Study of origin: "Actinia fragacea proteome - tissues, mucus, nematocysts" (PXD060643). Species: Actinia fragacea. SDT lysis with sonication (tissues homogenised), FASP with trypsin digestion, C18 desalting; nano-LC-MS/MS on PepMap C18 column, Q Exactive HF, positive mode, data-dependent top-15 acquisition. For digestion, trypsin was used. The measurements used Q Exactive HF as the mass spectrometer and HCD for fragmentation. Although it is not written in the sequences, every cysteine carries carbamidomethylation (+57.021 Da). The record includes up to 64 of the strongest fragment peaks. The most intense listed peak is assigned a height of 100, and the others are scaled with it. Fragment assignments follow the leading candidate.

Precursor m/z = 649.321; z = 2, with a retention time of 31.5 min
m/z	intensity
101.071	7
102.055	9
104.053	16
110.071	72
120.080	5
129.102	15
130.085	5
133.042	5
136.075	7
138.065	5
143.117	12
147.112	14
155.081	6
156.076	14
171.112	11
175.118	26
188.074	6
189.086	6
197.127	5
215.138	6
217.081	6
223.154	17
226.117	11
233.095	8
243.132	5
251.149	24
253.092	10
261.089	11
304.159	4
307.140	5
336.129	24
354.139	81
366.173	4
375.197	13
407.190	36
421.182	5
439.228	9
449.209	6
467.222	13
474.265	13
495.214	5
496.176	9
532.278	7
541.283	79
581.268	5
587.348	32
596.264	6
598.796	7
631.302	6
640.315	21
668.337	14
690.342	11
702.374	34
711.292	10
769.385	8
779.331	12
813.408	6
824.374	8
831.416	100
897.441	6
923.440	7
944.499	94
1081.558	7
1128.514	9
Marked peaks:
175.118  y1
304.159  y2
375.197  y3
474.265  y4
587.348  y5
702.374  y6
831.416  y7
944.499  y8
1081.558  y9
541.283  y9++
598.796  y10++
217.081  b2
354.139  b3
467.222  b4
596.264  b5
711.292  b6
824.374  b7
923.440  b8
813.408  y7-H2O
532.278  y9-H2O++
336.129  b3-H2O
449.209  b4-H2O
189.086  a2
439.228  a4
640.315  parent-H2O++
143.117  int. VA-CO
171.112  int. VA
215.138  int. LE-CO
223.154  int. HL-CO
243.132  int. LE
251.149  int. HL
253.092  int. DH
366.173  int. DHL
495.214  int. DHLE
102.055  imm(E)
110.071  imm(H)
Proposed sequence: TDHLEDIVAER
Probability: 0.99
Mods: none
Molecular formula: C54H88N16O21
Share of listed intensity explained: 75%
Bond coverage: 10 of 10
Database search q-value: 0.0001